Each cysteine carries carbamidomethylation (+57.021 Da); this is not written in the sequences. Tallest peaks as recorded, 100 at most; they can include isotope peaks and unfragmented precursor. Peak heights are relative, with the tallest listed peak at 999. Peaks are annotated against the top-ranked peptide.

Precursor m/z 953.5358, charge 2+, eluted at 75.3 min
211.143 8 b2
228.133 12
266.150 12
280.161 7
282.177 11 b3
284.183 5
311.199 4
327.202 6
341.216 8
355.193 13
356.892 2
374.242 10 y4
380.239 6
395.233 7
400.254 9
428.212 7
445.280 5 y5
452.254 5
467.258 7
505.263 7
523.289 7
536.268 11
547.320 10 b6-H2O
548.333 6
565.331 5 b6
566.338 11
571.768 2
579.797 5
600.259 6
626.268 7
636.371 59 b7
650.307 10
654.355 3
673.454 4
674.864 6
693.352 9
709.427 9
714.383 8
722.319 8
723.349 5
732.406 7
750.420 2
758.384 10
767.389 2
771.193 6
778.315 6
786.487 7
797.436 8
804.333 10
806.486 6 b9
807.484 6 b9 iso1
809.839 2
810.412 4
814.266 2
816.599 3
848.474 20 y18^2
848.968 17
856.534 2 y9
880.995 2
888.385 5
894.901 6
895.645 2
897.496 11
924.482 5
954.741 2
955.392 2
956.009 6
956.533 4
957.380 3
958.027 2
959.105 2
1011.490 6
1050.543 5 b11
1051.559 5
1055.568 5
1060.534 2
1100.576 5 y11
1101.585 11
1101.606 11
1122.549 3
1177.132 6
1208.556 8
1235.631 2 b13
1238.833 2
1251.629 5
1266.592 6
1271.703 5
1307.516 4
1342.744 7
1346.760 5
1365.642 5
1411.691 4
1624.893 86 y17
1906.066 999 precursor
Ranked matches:
1) LPAPSVAGIEDANIIAGVAK: tentative

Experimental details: The sample analysed here came from Flavobacterium johnsoniae. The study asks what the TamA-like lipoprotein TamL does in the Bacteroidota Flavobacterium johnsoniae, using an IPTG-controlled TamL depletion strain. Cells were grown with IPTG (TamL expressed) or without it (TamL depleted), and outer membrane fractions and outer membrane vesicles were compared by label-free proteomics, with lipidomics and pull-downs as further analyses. Conditions of this sample: medium: CYE medium. The proteins were cleaved with trypsin. Spectra were acquired on timsTOF Pro.